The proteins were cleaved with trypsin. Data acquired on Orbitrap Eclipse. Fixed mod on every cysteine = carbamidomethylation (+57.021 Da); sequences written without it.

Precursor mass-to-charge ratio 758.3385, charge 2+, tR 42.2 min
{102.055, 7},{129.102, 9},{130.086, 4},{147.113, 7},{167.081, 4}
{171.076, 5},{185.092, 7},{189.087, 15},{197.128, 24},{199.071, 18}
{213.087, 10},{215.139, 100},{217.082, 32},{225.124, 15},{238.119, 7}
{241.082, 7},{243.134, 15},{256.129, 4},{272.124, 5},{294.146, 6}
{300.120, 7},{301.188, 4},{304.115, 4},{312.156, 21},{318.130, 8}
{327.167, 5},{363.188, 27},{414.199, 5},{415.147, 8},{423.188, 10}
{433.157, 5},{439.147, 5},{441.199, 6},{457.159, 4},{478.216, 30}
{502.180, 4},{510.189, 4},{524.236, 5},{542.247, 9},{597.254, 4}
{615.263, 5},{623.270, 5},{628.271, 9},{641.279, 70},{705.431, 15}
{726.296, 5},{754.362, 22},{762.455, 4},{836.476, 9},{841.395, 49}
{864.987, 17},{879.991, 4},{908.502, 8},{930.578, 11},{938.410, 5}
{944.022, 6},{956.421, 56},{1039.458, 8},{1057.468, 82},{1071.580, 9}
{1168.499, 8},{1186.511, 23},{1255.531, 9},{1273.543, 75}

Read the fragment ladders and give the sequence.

The 2+ precursor at m/z 758.3385 corresponds to a neutral mass of 1514.662 Da.

y series, reading in from the C-terminus, initial value water plus a proton (19.018):
y1 147.113: +128.095 = K
y3 363.188: +216.075 = a gap that could be D + T, or E + S
y4 478.216: +115.028 = D
y5 641.279: +163.063 = Y
y6 754.362: +113.083 = L/I
y7 841.395: +87.033 = S
y8 956.421: +115.026 = D
y9 1057.468: +101.047 = T
y10 1186.511: +129.043 = E
y11 1273.543: +87.032 = S
End of the y ladder to MH+: 242.13 = a gap that could be E + L/I, or K + N

Partial sequence: [242.13 Da]SETDSLYD[216.075 Da]K. Each L may be isoleucine.

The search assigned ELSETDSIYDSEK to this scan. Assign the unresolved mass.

242.13 Da is EL, whose residues add up to 242.127.
216.075 Da is SE, whose residues add up to 216.075.
The peptide's calculated mass is 1514.662 Da.

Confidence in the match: 99%
Fragment annotation: 102.055 [a1] | 129.102 [y1-H2O] | 130.086 [y1-NH3] | 147.113 [y1] | 189.087 [internal-SE-CO] | 199.071 [internal-SE-H2O] | 215.139 [a2] | 217.082 [internal-SE] | 225.124 [b2-H2O] | 243.134 [b2] | 300.120 [internal-SET-H2O] | 304.115 [internal-TDS] | 312.156 [b3-H2O] | 318.130 [internal-SET] | 363.188 [y3] | 433.157 [internal-SETD] | 441.199 [b4-H2O] | 478.216 [y4] | 542.247 [b5-H2O] | 623.270 [y5-H2O] | 628.271 [y11-H2O²⁺] | 641.279 [y5] | 754.362 [y6] | 841.395 [y7] | 938.410 [y8-H2O] | 956.421 [y8] | 1039.458 [y9-H2O] | 1057.468 [y9] | 1168.499 [y10-H2O] | 1186.511 [y10] | 1255.531 [y11-H2O] | 1273.543 [y11]